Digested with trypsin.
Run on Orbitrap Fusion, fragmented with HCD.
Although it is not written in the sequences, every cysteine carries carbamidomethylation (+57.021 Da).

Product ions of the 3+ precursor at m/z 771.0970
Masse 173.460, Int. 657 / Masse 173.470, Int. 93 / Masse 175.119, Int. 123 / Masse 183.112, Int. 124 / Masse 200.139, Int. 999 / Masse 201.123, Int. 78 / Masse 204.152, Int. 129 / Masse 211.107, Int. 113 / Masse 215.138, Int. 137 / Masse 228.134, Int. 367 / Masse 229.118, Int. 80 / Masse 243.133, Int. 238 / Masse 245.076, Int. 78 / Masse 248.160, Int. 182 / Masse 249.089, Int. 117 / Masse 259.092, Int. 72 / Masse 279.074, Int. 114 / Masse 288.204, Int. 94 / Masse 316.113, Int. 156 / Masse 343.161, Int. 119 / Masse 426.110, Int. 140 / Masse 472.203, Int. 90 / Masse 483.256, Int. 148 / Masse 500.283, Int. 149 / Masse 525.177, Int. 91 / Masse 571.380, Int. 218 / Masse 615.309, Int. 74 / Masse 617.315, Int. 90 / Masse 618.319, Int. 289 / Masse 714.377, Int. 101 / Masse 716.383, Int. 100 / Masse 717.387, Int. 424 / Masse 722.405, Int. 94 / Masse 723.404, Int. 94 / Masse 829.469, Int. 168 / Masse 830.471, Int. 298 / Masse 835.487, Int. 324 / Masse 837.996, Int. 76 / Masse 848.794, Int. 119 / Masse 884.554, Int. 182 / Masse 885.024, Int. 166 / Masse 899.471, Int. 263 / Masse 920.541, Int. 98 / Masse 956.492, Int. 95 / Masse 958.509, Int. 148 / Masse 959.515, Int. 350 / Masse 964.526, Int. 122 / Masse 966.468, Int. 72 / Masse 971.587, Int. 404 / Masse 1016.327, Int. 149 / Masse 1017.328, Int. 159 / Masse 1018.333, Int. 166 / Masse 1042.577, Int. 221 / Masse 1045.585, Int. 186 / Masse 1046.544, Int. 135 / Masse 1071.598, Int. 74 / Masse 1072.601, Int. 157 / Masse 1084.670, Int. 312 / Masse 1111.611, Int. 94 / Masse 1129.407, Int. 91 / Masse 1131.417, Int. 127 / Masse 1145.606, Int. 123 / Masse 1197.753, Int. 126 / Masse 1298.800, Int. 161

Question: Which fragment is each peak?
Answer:
y2	248.16
y5	571.38
y8	884.55
y9	971.59
y10	1084.67
y11	1197.75
y12	1298.80
y15^2	835.49
y16^2	885.02
y17^2	920.54
y19^2	1042.58
b2	228.13
b3	343.16
b4	472.20
b2-NH3	211.11
a2	200.14
DEA internal	316.11

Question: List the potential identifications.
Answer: NLDEAVEELTLISGQKPLITK [0.99]